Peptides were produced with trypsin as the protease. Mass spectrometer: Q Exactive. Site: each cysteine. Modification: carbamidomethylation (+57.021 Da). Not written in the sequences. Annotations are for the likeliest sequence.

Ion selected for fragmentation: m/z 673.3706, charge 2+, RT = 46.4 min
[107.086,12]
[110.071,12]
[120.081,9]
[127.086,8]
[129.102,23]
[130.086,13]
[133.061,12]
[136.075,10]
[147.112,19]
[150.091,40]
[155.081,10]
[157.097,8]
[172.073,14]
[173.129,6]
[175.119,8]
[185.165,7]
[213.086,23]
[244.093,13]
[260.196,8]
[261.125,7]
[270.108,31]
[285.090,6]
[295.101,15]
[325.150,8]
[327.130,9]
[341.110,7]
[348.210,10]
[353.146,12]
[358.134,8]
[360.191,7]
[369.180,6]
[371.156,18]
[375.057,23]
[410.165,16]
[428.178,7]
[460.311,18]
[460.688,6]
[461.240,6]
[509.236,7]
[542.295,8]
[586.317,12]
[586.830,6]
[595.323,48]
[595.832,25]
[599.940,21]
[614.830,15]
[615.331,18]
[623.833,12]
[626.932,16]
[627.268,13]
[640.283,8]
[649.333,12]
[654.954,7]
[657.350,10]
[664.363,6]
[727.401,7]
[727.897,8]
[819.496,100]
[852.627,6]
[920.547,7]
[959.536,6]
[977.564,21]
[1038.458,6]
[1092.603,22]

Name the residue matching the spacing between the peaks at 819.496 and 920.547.
The peaks are 101.051 apart, matching threonine (T) with residue mass 101.048.

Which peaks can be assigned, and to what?
147.112 y1, 260.196 y2, 460.311 y4, 819.496 y7, 920.547 y8, 977.564 y9, 1092.603 y10, 595.323 y11++, 623.833 y12++, 157.097 b2, 369.180 b4, 130.086 y1-NH3, 586.317 y11-H2O++, 614.830 y12-H2O++, 615.331 y12-NH3++, 509.236 b6-H2O, 129.102 a2, 664.363 p-H2O++, 127.086 int(GP-CO), 155.081 int(GP), 213.086 int(PD), 261.125 int(PY), 270.108 int(GPD), 327.130 int(GPDG), 360.191 int(PYV), 371.156 int(PDGT), 461.240 int(TPYV), 136.075 imm. Y

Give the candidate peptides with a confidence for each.
#1 VGPDGTPYVTVLK (99%)